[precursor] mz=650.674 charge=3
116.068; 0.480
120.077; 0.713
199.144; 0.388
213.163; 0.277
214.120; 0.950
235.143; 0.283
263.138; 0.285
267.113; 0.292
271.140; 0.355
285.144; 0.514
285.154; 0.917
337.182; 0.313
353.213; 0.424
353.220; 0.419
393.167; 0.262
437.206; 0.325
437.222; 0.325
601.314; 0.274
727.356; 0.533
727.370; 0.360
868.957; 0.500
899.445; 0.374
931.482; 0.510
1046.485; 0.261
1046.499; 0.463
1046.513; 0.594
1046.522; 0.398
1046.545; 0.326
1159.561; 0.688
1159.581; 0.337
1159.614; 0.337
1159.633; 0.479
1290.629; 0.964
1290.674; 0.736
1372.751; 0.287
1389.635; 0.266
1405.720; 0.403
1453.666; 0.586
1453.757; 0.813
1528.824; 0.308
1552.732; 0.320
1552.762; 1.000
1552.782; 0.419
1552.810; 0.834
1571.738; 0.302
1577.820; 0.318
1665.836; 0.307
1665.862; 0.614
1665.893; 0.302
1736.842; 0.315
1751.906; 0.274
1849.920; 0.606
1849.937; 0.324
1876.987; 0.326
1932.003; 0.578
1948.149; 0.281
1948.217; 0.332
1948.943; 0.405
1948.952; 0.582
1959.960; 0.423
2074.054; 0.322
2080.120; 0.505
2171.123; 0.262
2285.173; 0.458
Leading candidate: VNAIVYMIDAADREKIE
P(correct): 99%
Other candidates: -
Elemental formula: C85H140N22O28S
Theoretical neutral mass: 1948.9928 Da
Explained intensity: 27%
Source protein: ADP-ribosylation factor-like protein 8B (ARL8B, Q9NVJ2)
Residues: 89-105
Taxon: Homo sapiens
Measured neutral mass: 1949.000 Da
Stretches of unproven order: V1-N2, A10-E17
Peak labels: b2 at 214.120, b3 at 285.154, y12++ at 727.356, y15++ at 868.957, y8 at 931.482, y9 at 1046.513, y10 at 1159.581, y11 at 1290.629, y12 at 1453.666, y13 at 1552.762, y14 at 1665.862, y15 at 1736.842

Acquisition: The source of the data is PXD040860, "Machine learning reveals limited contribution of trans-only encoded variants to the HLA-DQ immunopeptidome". The sample under study is from Homo sapiens. Sample details: run type: fraction series; strain: IHW09013; material: HLA-homozygous B lymphoblastoid cells; medium: RPMI with 15% fetal bovine serum and sodium pyruvate; extract: HLA-DQ-bound peptides (SPVL3 antibody affinity eluate); fraction: RP-HPLC fraction 26. These peptides were analyzed without prior protease digestion. For these measurements the instrument was TripleTOF 5600.